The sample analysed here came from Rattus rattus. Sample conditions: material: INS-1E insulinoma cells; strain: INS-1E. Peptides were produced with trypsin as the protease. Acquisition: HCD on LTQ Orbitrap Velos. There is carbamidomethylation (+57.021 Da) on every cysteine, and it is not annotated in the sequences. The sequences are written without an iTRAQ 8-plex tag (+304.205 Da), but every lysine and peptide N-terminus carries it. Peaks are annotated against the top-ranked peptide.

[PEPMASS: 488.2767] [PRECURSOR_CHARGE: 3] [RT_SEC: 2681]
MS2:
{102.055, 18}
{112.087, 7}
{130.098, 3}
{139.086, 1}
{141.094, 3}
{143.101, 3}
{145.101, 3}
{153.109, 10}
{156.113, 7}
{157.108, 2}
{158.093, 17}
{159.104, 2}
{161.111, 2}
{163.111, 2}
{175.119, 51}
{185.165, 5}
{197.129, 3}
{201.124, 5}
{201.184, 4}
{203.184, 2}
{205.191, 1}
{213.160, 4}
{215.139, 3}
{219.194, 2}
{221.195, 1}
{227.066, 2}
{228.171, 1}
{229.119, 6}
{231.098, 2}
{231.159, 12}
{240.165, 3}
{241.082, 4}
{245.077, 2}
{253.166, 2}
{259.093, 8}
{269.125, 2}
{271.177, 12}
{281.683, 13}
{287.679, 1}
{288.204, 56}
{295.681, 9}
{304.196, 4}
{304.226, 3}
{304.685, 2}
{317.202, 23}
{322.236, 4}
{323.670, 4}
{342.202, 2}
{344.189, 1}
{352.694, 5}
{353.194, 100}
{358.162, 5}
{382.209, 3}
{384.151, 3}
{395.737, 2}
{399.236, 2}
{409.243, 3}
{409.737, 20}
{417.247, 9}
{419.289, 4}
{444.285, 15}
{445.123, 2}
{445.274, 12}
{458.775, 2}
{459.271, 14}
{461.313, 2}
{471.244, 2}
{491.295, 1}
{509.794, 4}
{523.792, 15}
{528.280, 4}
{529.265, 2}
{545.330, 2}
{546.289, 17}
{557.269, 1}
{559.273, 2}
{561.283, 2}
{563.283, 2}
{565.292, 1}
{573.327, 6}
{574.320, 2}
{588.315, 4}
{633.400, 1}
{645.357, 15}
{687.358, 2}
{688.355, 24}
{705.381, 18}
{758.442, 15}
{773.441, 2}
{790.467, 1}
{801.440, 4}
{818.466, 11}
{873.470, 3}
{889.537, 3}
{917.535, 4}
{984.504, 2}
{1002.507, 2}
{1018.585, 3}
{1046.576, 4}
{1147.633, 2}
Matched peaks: 175.119 y1 +R | 288.204 y2 +I | 417.247 y3 +E | 546.289 y4 +E | 645.357 y5 +V | 758.442 y6 +L | 873.470 y7 +D | 1002.507 y8 +E | 461.313 b1 +R | 231.159 b1++ | 295.681 b2++ +E | 705.381 b3 +D | 353.194 b3++ | 818.466 b4 +L | 409.737 b4++ | 917.535 b5 +V | 459.271 b5++ | 1046.576 b6 +E | 523.792 b6++ | 588.315 b7++ +E | 157.108 y1-H2O | 158.093 y1-NH3 | 271.177 y2-NH3 | 399.236 y3-H2O | 528.280 y4-H2O | 529.265 y4-NH3 | 984.504 y8-H2O | 573.327 b2-NH3 | 688.355 b3-NH3 | 344.189 b3-H2O++ | 801.440 b4-NH3 | 790.467 a4 | 889.537 a5 | 1018.585 a6 | 185.165 int(LV-CO) | 201.124 int(DL-CO) | 213.160 int(LV) | 227.066 int(ED-H2O) | 229.119 int(DL) | 231.098 int(EE-CO) | 241.082 int(EE-H2O) | 245.077 int(ED) | 259.093 int(EE) | 342.202 int(LVE) | 358.162 int(EDL) | 471.244 int(LVEE) | 102.055 immonium E | 112.087 immonium R-NH3 | 574.320 b2-NH3 isotope
ID: REDLVEEIR
ID confidence: confident, 99%
Share of listed intensity explained: 74% | Bond coverage: 8 of 8 | Residues whose order the peaks leave open: none